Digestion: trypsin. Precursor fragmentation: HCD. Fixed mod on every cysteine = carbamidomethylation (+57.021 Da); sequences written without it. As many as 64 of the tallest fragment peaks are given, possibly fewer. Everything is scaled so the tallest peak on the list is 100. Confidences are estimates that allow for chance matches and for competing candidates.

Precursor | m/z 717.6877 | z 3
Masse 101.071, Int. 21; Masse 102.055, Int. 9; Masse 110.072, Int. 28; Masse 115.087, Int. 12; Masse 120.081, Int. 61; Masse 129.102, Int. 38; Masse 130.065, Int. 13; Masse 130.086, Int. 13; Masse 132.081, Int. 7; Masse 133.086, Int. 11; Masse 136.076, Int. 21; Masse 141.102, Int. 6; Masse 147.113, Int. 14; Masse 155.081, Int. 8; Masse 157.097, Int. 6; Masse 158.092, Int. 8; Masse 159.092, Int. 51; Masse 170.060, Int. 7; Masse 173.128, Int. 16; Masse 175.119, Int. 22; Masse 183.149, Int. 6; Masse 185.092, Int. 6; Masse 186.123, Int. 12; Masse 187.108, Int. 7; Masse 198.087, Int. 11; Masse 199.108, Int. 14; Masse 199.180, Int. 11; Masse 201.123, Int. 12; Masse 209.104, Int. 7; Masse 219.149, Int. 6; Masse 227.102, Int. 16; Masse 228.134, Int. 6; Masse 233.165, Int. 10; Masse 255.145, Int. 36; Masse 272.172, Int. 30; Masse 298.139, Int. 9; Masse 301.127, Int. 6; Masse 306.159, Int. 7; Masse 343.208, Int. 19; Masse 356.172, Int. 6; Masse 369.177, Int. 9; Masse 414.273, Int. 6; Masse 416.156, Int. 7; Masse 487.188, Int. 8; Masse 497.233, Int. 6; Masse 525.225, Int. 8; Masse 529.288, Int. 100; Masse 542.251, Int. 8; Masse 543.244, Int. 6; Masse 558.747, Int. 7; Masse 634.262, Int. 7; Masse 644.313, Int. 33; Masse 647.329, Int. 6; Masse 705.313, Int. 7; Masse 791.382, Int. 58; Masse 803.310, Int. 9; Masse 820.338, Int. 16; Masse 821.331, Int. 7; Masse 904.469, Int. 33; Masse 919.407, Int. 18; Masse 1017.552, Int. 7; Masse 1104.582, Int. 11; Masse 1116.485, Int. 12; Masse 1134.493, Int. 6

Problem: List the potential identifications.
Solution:
- WFAHYDVQSLLFDWAPR	near certain

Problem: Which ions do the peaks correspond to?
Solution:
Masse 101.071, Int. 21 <Imm-Q>; Masse 102.055, Int. 9 <?>; Masse 110.072, Int. 28 <Imm-H>; Masse 115.087, Int. 12 <?>; Masse 120.081, Int. 61 <Imm-F>; Masse 129.102, Int. 38 <?>; Masse 130.065, Int. 13 <?>; Masse 130.086, Int. 13 <?>; Masse 132.081, Int. 7 <?>; Masse 133.086, Int. 11 <?>; Masse 136.076, Int. 21 <Imm-Y>; Masse 141.102, Int. 6 <?>; Masse 147.113, Int. 14 <?>; Masse 155.081, Int. 8 <?>; Masse 157.097, Int. 6 <?>; Masse 158.092, Int. 8 <y1-NH3>; Masse 159.092, Int. 51 <Imm-W>; Masse 170.060, Int. 7 <?>; Masse 173.128, Int. 16 <int SL-CO>; Masse 175.119, Int. 22 <y1>; Masse 183.149, Int. 6 <?>; Masse 185.092, Int. 6 <?>; Masse 186.123, Int. 12 <?>; Masse 187.108, Int. 7 <?>; Masse 198.087, Int. 11 <?>; Masse 199.108, Int. 14 <?>; Masse 199.180, Int. 11 <?>; Masse 201.123, Int. 12 <int SL>; Masse 209.104, Int. 7 <int AH>; Masse 219.149, Int. 6 <?>; Masse 227.102, Int. 16 <?>; Masse 228.134, Int. 6 <int VQ>; Masse 233.165, Int. 10 <?>; Masse 255.145, Int. 36 <y2-NH3>; Masse 272.172, Int. 30 <y2>; Masse 298.139, Int. 9 <?>; Masse 301.127, Int. 6 <int HY>; Masse 306.159, Int. 7 <a2>; Masse 343.208, Int. 19 <y3>; Masse 356.172, Int. 6 <int FAH>; Masse 369.177, Int. 9 <?>; Masse 414.273, Int. 6 <?>; Masse 416.156, Int. 7 <int HYD>; Masse 487.188, Int. 8 <?>; Masse 497.233, Int. 6 <?>; Masse 525.225, Int. 8 <?>; Masse 529.288, Int. 100 <y4>; Masse 542.251, Int. 8 <b4>; Masse 543.244, Int. 6 <?>; Masse 558.747, Int. 7 <b9-H2O²⁺>; Masse 634.262, Int. 7 <?>; Masse 644.313, Int. 33 <y5>; Masse 647.329, Int. 6 <?>; Masse 705.313, Int. 7 <b5>; Masse 791.382, Int. 58 <y6>; Masse 803.310, Int. 9 <?>; Masse 820.338, Int. 16 <b6>; Masse 821.331, Int. 7 <?>; Masse 904.469, Int. 33 <y7>; Masse 919.407, Int. 18 <b7>; Masse 1017.552, Int. 7 <y8>; Masse 1104.582, Int. 11 <y9>; Masse 1116.485, Int. 12 <b9-H2O>; Masse 1134.493, Int. 6 <b9>

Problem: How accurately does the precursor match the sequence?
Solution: A theoretical m/z of 717.6864 puts the error at +1.8 ppm.

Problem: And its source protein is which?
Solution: Signal-induced proliferation-associated protein 1 (SIPA1, Q96FS4), residues 115 to 131.

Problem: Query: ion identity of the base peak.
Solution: The ion observed at m/z 529.288 is y4. It represents the last 4 residues (WAPR), charge 1+.